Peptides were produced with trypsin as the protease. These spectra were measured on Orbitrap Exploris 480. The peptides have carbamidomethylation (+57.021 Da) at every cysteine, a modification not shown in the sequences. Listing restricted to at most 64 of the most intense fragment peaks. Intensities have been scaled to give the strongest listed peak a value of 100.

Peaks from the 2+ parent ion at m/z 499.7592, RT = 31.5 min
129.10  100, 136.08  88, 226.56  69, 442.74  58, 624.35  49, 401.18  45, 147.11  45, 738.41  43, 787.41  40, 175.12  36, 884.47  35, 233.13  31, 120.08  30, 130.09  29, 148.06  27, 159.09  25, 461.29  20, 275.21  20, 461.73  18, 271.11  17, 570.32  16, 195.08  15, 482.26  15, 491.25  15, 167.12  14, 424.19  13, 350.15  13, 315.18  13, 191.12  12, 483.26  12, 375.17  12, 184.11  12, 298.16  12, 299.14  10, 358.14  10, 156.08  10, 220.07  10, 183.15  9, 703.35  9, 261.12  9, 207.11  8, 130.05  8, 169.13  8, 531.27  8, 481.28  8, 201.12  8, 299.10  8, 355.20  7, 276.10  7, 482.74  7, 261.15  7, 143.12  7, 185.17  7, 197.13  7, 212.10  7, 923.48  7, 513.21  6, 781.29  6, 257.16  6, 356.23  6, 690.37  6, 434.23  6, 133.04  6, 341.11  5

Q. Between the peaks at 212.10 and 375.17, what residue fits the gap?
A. Gap of 163.07 observed, consistent with residue mass 163.06 for tyrosine (Y).

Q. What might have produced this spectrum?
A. NPYYWKK (confident)

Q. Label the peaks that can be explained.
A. {"y1-18": 129.10, "y1-17": 130.09, "Y immonium": 136.08, "y1": 147.11, "W immonium": 159.09, "a2": 184.11, "b2-17": 195.08, "b2": 212.10, "y2": 275.21, "b3-17": 358.14, "b3": 375.17, "int PYY": 424.19, "y6(2+)": 442.74, "y3": 461.29, "precursor-17(2+)": 491.25, "y4": 624.35, "y5": 787.41, "y6": 884.47}

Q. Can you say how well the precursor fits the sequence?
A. We calculate m/z 499.7584, so the error is +1.7 ppm.

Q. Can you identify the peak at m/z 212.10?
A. m/z 212.10 is identified as b2, representing the first 2 residues (NP), charge 1+.